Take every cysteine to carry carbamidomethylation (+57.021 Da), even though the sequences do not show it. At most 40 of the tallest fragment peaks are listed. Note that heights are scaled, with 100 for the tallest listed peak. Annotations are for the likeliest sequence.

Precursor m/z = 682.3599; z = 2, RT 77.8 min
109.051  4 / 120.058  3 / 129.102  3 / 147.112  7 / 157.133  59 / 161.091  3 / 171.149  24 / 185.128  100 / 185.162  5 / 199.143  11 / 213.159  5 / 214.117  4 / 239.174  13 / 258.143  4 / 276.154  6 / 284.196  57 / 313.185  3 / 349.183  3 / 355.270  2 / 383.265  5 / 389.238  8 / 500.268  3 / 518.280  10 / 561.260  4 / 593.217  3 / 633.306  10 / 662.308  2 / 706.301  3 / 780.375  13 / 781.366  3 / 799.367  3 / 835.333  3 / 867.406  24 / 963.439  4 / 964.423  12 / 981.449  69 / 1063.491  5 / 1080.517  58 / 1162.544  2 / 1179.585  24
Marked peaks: 147.112: y1, 276.154: y2, 389.238: y3, 518.280: y4, 633.306: y5, 780.375: y6, 867.406: y7, 981.449: y8, 1080.517: y9, 1179.585: y10, 185.128: b2, 284.196: b3, 383.265: b4, 129.102: y1-H2O, 258.143: y2-H2O, 500.268: y4-H2O, 963.439: y8-H2O, 964.423: y8-NH3, 1063.491: y9-NH3, 157.133: a2, 355.270: a4, 171.149: internal-VV-CO, 185.162: internal-LV-CO, 199.143: internal-VV, 213.159: internal-LV, 214.117: internal-VN, 313.185: internal-VVN
Best hit: ALVVNSFDELEK
Reliability: very high, 99%
PTMs: none
Theoretical neutral mass: 1362.7031 Da
Error: +1.6 ppm
Explained intensity: 92%
Bond coverage: 10 of 11
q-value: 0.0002
Neutral mass: 1362.705 Da
Likely interfering peptide: TSDGTIVLLDEVHTPDSSR, 3+, precursor 681.34. Ions: 349.183: y3, 561.260: y5, 662.308: y6, 799.367: y7

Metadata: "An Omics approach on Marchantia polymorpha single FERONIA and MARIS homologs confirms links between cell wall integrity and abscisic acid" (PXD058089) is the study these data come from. The sample was taken from Marchantia polymorpha. Proteolysis: trypsin. Data were collected with HCD fragmentation on Q Exactive Plus.